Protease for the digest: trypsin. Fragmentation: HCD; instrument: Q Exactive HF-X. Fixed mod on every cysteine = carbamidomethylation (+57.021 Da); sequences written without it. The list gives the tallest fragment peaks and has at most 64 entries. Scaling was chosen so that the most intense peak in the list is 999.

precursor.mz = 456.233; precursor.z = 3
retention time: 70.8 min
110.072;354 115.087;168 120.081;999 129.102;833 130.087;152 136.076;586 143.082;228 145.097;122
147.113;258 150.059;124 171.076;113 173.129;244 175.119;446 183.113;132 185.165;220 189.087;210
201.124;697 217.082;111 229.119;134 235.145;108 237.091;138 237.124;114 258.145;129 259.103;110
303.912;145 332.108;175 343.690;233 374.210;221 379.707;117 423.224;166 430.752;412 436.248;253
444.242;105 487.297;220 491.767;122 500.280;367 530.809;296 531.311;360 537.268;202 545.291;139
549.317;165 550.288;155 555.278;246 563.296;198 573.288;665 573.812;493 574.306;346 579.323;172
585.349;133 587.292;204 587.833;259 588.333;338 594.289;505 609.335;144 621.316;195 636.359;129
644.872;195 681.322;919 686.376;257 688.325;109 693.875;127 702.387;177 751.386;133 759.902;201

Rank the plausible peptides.
DLKSELSGNFEK
Match confidence: almost certain, 99%

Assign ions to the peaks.
Imm-F at 120.08, y1-18 at 129.10, y1-17 at 130.09, y1 at 147.11, a2 at 201.12, b2 at 229.12, y2-18 at 258.15, SGN internal at 259.10, b6(2+) at 343.69, y3 at 423.22, b4 at 444.24, y4 at 537.27, a5 at 545.29, b5-18 at 555.28, b5 at 573.29, y5 at 594.29, y6 at 681.32, b6 at 686.38

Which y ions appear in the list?
y1, y3, y4, y5 and y6.

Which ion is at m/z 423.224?
That's y3 at m/z 423.224, in other words the last 3 residues (FEK), charge 1+.

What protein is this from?
Annexin A11 (Anxa11, P97384), residues 251 to 262.

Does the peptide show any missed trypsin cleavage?
1 altogether: after K3.